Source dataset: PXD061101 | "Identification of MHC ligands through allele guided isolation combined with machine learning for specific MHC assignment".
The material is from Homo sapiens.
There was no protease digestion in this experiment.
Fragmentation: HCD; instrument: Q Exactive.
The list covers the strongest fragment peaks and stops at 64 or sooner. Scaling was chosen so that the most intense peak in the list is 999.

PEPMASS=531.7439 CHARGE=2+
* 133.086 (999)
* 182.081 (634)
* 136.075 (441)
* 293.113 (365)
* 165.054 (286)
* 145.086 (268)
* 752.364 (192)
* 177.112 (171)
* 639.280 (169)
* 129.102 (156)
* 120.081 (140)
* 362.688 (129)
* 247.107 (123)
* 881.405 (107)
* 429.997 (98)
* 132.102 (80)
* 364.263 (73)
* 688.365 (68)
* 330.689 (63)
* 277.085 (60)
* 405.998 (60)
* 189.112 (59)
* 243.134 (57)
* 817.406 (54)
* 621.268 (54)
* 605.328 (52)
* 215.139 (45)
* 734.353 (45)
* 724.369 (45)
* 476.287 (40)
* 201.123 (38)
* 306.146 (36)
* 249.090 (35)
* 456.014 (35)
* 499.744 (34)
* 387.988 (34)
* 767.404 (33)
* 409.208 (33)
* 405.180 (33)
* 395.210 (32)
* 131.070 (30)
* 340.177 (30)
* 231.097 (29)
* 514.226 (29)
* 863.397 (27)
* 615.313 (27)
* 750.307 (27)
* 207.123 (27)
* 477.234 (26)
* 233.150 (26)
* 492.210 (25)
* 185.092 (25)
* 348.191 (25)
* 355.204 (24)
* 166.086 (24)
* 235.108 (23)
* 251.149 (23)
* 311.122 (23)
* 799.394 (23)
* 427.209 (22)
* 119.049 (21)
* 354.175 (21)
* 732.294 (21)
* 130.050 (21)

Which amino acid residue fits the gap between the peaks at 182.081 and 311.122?
The gap amounts to 129.041; the matching residue is glutamate (E) at residue mass 129.043.

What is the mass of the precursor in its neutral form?
Mass (neutral) 1061.473 Da, computed as (m/z − 1.00728) × 2.

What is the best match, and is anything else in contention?
M[+15.9949]EKSFLEY
Reliability: 0.99

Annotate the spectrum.
182.08 is y1 +Y; 311.12 is y2 +E; 277.09 is b2 +M[+15.9949]E; 405.18 is b3 +K; 492.21 is b4 +S; 639.28 is b5 +F; 752.36 is b6 +L; 881.41 is b7 +E; 293.11 is y2-H2O; 621.27 is b5-H2O; 688.37 is b6-CH4SO; 734.35 is b6-H2O; 817.41 is b7-CH4SO; 863.40 is b7-H2O; 249.09 is a2; 724.37 is a6; 499.74 is precursor-CH4SO++; 348.19 is SFL internal; 476.29 is KSFL internal; 477.23 is SFLE internal; 120.08 is immonium F; 136.08 is immonium Y

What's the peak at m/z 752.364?
The identity of the m/z 752.364 peak is b6: the first 6 residues (MEKSFL), charge 1+.

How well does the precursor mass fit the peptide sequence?
The m/z calculates to 531.7443, so the error is -0.7 ppm.

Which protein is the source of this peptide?
Ubiquitin-conjugating enzyme E2 Z (UBE2Z, Q9H832), residues 271 to 278.

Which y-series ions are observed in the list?
y1 and y2.